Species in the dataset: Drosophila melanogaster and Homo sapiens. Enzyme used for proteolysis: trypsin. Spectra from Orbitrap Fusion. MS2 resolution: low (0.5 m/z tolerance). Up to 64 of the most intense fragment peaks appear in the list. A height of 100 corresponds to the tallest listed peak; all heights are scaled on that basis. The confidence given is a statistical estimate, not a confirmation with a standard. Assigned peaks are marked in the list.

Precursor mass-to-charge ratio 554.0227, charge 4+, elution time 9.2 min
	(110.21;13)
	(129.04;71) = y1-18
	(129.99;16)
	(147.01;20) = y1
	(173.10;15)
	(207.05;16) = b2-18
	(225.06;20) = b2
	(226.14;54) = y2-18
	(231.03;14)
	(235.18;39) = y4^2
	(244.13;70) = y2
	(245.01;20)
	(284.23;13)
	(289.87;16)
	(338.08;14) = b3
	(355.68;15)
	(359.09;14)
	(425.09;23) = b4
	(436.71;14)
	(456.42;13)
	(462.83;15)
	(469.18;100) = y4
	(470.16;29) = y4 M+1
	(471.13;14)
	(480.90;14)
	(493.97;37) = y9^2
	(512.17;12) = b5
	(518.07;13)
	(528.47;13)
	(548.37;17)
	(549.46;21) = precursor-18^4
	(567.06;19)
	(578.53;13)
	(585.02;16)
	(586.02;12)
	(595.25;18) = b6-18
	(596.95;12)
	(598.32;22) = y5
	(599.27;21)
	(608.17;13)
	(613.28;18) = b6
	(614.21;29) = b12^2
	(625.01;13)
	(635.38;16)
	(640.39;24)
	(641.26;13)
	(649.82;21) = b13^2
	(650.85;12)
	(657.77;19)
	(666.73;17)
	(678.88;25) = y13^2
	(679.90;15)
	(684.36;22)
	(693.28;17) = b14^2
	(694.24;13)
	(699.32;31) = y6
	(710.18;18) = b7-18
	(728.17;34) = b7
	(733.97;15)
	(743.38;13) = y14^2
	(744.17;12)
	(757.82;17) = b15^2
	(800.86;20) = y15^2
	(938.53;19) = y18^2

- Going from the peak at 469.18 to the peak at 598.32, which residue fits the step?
  Observed difference: 129.14. Matching residue: glutamate (E). Residue mass: 129.04.

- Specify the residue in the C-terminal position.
  Lysine (K).

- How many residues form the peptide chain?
  21 residues in total.

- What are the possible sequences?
  HSISSTDEGNKAASETEPKPK
How sure: confident, 99%

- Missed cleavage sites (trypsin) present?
  Missed cleavages: 1; C-terminal to K11.

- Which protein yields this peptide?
  Insulator su(Hw) mRNA adaptor, isoform B (Isha, A8DYK5, Drosophila melanogaster), residues 1120 to 1140.

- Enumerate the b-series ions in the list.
  b2, b3, b4, b5, b6, b7, b12, b13, b14 and b15.

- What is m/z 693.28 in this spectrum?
  m/z 693.28 corresponds to b14^2, i.e. the first 14 residues (HSISSTDEGNKAAS), charge 2+.